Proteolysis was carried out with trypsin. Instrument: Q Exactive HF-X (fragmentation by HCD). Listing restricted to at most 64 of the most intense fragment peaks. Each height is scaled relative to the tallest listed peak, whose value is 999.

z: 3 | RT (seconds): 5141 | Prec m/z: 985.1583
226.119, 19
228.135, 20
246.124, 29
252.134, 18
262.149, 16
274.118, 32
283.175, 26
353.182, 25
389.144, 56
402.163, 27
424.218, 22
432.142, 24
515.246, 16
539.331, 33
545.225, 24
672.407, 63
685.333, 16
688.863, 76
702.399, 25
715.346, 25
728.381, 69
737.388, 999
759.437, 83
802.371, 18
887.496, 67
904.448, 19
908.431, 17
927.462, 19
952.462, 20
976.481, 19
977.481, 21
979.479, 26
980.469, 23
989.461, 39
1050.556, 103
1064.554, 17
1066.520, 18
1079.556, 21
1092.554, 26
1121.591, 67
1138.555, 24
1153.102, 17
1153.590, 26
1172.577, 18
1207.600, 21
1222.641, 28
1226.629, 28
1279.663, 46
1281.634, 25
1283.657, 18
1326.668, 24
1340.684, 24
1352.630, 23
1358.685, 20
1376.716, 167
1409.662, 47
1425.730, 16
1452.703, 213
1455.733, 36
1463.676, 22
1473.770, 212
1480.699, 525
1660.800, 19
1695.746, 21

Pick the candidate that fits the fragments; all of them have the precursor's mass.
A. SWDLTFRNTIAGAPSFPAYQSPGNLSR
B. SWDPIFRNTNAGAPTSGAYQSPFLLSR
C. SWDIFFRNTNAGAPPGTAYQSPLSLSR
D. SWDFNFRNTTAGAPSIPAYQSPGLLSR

C, which is SWDIFFRNTNAGAPPGTAYQSPLSLSR. The counts of b and y ions that match are 6 for A, 4 for B, 23 for C and 4 for D.

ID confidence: 99%
Ions assigned: [(226.119, "internal GAP"), (246.124, "a2"), (252.134, "internal PPG"), (262.149, "y2"), (274.118, "b2"), (353.182, "internal PPGT"), (389.144, "b3"), (424.218, "internal PPGTA"), (672.407, "y6"), (688.863, "y13^2"), (728.381, "y14-H2O^2"), (737.388, "y14^2"), (759.437, "y7"), (887.496, "y8"), (908.431, "b17-NH3^2"), (952.462, "b7"), (979.479, "precursor-NH3^3"), (1050.556, "y9"), (1066.520, "b8"), (1079.556, "y21^2"), (1121.591, "y10"), (1153.102, "y22^2"), (1222.641, "y11"), (1226.629, "y23^2"), (1279.663, "y12"), (1340.684, "y25^2"), (1352.630, "b11"), (1376.716, "y13"), (1409.662, "b12"), (1452.703, "a13"), (1463.676, "b13-NH3"), (1473.770, "y14"), (1480.699, "b13")]